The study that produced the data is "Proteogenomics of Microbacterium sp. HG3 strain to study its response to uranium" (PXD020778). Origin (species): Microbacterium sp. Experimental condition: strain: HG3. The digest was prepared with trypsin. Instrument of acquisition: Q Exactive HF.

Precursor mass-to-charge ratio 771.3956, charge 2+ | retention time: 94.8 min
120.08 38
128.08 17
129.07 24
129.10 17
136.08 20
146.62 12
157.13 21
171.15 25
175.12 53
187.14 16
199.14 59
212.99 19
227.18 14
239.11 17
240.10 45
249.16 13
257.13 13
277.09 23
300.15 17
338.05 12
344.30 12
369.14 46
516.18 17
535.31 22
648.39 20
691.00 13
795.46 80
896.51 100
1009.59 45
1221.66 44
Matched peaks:
y1+ 175.12
y4+ 535.31
y5+ 648.39
y6+ 795.46
y7+ 896.51
y8+ 1009.59
b2+ 257.13
b2-H2O+ 239.11
b2-NH3+ 240.10
b3-NH3+ 369.14
b4-NH3+ 516.18
internal EM(+15.99) 277.09
imm F 120.08
Proposed sequence: QQEM(+15.99)LTFLNVFR
Reliability: confident
Lower-ranked matches: -
PTMs: oxidation on M4
Formula: C69H108N18O20S
Calculated mass: 1540.7708 Da
Matched intensity: 59%
Bonds covered: 7 of 11
Measured neutral mass: 1540.777 Da